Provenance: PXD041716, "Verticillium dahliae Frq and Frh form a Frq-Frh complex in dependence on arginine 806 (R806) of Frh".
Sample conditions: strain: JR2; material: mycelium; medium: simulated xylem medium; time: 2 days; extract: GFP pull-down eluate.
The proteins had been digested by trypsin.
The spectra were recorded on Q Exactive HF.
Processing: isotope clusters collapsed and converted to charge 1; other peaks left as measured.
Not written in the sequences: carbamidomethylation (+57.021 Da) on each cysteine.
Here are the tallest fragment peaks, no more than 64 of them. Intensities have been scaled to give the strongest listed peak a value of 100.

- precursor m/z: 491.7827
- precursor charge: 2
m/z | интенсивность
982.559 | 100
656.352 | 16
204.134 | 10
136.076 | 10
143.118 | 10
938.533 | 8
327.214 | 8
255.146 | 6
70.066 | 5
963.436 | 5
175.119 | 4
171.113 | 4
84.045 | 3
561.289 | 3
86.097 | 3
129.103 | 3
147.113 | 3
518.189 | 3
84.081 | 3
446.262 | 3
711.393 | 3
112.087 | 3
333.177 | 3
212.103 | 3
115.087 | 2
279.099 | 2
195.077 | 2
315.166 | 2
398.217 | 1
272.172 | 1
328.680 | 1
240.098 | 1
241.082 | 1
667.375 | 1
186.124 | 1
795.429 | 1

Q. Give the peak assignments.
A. 175.119 = y_1, 272.172 = y_2, 656.352 = y_5, 328.680 = y_5++, 171.113 = b_2, 327.214 = b_3, 711.393 = b_6, 255.146 = y_2-NH3, 795.429 = y_6-NH3, 398.217 = y_6-NH3++, 143.118 = a_2, 982.559 = precursor, 70.066 = P immonium, 112.087 = R-NH3 immonium

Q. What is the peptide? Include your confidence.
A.
- AVRPWTPR	probable, 90%

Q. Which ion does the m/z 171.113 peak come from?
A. What appears at m/z 171.113 is b_2, namely the first 2 residues (AV), charge 1+.

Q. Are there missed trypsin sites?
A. No site was missed.

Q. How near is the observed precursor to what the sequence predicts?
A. Using the theoretical m/z of 491.7827, one obtains an error of 0.0 ppm.